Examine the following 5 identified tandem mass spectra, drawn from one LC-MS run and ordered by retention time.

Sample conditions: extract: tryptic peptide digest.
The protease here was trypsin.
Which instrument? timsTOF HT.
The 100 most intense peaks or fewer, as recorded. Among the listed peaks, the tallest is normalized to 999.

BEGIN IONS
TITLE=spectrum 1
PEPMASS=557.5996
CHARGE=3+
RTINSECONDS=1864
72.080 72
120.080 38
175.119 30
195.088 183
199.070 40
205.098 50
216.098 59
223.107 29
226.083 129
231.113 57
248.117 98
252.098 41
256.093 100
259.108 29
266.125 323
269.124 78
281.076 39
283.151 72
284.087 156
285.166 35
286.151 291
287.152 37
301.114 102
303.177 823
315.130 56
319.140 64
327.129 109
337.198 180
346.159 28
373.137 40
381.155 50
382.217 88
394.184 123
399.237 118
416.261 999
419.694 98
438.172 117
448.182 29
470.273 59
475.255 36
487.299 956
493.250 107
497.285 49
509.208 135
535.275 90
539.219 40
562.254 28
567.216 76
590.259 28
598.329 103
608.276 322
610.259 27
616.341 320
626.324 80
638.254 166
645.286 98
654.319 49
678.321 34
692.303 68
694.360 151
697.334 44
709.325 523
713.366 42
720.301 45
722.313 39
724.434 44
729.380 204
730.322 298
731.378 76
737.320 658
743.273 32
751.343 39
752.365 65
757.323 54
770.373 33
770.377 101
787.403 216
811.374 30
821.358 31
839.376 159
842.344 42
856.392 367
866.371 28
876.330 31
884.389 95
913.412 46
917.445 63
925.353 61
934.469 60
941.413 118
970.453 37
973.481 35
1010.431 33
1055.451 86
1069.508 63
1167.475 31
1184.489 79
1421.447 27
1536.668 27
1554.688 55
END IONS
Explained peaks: Imm-V (72.08); Imm-F (120.08); y1 (175.12); internal-GH (195.09); internal-FG (205.10); internal-HQ (266.13); y2-H2O (285.17); y2-NH3 (286.15); y2-NH3 M+1 (287.15); internal-GNE (301.11); y2 (303.18); internal-NEA (315.13); internal-FGN (319.14); internal-QDE (373.14); internal-AGHQ (394.18); y3-NH3 (399.24); y3 (416.26); internal-GHQD (438.17); internal-EFGN (448.18); y4-NH3 (470.27); y4 (487.30); b5 (493.25); y5-H2O (598.33); b6 (608.28); y5 (616.34); y11-NH3^2 (645.29); a7 (709.33); b7-NH3 (720.30); b7 (737.32); y7-NH3 (770.38); y7 (787.40); a8 (856.39); b8-H2O (866.37); b8 (884.39); a9 (913.41); y8-NH3 (917.45); y8 (934.47); b9 (941.41); b10 (1055.45); b11-NH3 (1167.48); b11 (1184.49); y14-NH3 (1554.69)
Interpretation: VAGHQDEFGNEALQR
Confidence: 0.99
Formula: C70H107N23O25
Precursor error: -2.3 ppm
Stretches of unproven order: V1-Q5

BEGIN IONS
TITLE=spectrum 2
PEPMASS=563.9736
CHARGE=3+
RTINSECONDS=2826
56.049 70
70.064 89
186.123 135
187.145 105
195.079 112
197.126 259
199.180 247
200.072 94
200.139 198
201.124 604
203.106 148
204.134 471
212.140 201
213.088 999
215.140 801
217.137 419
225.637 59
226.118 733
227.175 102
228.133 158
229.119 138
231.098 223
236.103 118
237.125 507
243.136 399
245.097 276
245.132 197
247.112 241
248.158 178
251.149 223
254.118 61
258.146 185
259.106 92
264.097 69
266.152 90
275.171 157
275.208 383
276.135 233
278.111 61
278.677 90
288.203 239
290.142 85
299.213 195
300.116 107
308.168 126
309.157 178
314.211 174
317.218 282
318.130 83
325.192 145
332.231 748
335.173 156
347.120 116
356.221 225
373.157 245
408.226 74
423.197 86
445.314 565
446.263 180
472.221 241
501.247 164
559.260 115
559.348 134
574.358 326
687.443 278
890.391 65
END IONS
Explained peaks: Imm-P (70.06); b2 (245.10); y2 (275.21); y5-H2O^2 (278.68); b3-CH4SO (309.16); internal-STE (318.13); y3 (332.23); internal-LLE (356.22); b3 (373.16); b4-CH4SO (408.23); y4 (445.31); b4 (472.22); b5 (559.26); y5 (574.36); y6 (687.44); b8 (890.39)
Interpretation: M(+15.99)PQVSTETLLEIGKK
Confidence: 0.99
Formula: C73H128N18O25S
Precursor error: -1.7 ppm
Stretches of unproven order: M1-P2, T6-T8

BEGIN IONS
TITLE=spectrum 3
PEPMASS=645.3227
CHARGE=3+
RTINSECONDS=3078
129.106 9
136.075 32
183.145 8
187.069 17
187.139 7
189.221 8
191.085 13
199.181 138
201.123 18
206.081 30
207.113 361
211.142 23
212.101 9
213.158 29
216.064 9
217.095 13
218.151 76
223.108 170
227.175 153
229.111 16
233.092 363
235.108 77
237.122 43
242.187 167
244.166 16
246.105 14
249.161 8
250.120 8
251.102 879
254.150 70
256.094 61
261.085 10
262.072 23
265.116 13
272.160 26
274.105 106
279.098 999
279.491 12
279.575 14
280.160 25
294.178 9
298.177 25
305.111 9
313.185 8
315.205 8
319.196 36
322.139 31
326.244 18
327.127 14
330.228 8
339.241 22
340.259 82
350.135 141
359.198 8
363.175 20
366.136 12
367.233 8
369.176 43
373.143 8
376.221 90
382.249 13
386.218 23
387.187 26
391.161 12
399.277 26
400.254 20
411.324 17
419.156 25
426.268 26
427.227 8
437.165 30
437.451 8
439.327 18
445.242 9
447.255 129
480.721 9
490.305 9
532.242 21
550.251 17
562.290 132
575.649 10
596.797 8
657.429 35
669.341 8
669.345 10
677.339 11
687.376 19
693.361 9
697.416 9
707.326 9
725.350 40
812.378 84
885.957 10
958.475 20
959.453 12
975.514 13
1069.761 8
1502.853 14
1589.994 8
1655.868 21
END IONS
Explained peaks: Imm-Y (136.08); internal-DA (187.07); y2-NH3 (201.12); internal-SF-CO (207.11); internal-SF-H2O (217.10); y2 (218.15); internal-SF (235.11); internal-LK (242.19); a2 (251.10); internal-ASL-H2O (254.15); internal-DAS-H2O (256.09); b2-H2O (261.09); internal-ASL (272.16); internal-DAS (274.11); b2 (279.10); internal-PLS (298.18); y3 (319.20); a3 (322.14); internal-LKP (339.24); b3 (350.14); y4-NH3 (359.20); y7^2 (363.18); y4 (376.22); internal-DASL (387.19); internal-ASLK (400.25); b4-H2O (419.16); internal-SLKP (426.27); b4 (437.17); internal-PLSF (445.24); y5 (447.26); b5-H2O (532.24); b5 (550.25); y6 (562.29); b11-NH3^2 (596.80); y7-H2O (707.33); y7 (725.35); y8 (812.38); y17^2 (885.96); b9-NH3 (958.48); y9 (959.45); b9 (975.51); y16 (1655.87)
Interpretation: YDASLKPLSFSYDAGTAK
Confidence: 0.99
Formula: C88H132N20O29
Precursor error: -0.3 ppm
Stretches of unproven order: K6-S9, A17-K18

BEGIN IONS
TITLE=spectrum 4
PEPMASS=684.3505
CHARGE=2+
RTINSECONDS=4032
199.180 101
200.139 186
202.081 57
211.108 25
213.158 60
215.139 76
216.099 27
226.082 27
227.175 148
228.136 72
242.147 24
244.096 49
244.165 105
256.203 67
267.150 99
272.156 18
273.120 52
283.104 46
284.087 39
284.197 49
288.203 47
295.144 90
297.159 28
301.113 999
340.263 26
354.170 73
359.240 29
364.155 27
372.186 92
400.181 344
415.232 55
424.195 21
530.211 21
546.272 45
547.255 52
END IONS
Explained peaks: internal-QV-CO (200.14); internal-QV (228.14); a3 (273.12); b3-H2O (283.10); b3-NH3 (284.09); y2 (288.20); b3 (301.11); y3 (359.24); a4 (372.19); b4 (400.18); b5 (547.26)
Interpretation: GDQVFSFDLALR
Confidence: 0.90
Formula: C62H94N16O19
Precursor error: -1.2 ppm
Stretches of unproven order: G1-Q3, S6-L9, L11-R12

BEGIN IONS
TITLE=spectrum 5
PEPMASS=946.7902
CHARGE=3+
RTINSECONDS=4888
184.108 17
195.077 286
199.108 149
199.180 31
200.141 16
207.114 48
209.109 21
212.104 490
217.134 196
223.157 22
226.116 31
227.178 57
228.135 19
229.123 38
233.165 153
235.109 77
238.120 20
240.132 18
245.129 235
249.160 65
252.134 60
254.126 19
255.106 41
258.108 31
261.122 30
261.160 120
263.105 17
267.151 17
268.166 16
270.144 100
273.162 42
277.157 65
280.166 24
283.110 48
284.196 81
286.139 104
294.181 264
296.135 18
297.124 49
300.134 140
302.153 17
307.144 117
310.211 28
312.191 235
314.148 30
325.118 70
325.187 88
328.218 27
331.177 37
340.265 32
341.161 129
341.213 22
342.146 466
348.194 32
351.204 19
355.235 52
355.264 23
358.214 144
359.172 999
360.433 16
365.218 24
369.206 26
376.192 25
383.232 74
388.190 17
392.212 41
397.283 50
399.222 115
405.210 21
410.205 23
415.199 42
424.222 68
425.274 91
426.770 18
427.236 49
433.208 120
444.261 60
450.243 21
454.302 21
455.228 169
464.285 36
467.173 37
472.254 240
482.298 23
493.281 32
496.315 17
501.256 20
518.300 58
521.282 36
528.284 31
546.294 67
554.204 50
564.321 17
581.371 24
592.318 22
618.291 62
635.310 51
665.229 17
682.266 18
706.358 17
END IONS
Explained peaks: a2 (184.11); b2-NH3 (195.08); internal-PT (199.11); internal-IL-CO (199.18); internal-YA-CO (207.11); b2 (212.10); internal-PF-CO (217.13); internal-IL (227.18); internal-GVA (228.14); internal-FL-CO (233.17); internal-YA (235.11); internal-PF (245.13); internal-LY-CO (249.16); internal-APT-H2O (252.13); internal-AAD (258.11); internal-FL (261.16); internal-APT (270.14); internal-LY (277.16); internal-ILG (284.20); internal-PTI-H2O (294.18); y2 (307.14); internal-PTI (312.19); a3 (331.18); b3-H2O (341.16); b3-NH3 (342.15); internal-LYA (348.19); internal-PFL (358.21); b3 (359.17); internal-APTI (383.23); internal-FLY (424.22); internal-PTIL (425.27); internal-YAPT (433.21); a4 (444.26); internal-HALQ (450.24); b4-NH3 (455.23); y3 (467.17); b4 (472.25); internal-PTILG (482.30); y4 (554.20); b5-NH3 (618.29); b5 (635.31); y5-NH3 (665.23); y5 (682.27); b6 (706.36)
Interpretation: NPFLYAPTILGVAADYEHALQSC(+57.02)C(+57.02)K
Confidence: 0.90
Formula: C127H192N32O38S2
Precursor error: -1.0 ppm
Stretches of unproven order: N1-P2, P7-L20, C24-K25